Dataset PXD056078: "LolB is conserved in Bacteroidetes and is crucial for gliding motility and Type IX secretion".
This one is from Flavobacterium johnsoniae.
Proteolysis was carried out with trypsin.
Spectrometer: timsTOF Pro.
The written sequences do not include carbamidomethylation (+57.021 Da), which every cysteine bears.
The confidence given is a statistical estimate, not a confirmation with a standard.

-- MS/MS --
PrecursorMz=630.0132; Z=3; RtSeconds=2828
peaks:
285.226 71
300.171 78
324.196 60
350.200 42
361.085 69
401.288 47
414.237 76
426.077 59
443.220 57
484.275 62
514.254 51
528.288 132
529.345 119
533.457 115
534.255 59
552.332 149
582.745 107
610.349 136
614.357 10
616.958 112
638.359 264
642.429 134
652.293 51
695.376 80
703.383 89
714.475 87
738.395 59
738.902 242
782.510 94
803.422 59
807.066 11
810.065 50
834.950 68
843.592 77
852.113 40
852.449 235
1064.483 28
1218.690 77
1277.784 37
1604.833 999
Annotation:
m/z 401.288: y3
m/z 529.345: y4
m/z 642.429: y5
m/z 552.332: y9^2
m/z 1218.690: y10
m/z 638.359: y11^2
m/z 738.395: y13^2
m/z 1604.833: y14
m/z 852.449: y15^2
m/z 484.275: b5
First choice: ALVEAEGDFDKAIQILR, 99%
Theoretical neutral mass: 1887.0102 Da; Precursor error: +4.0 ppm; Bonds covered: 10 of 16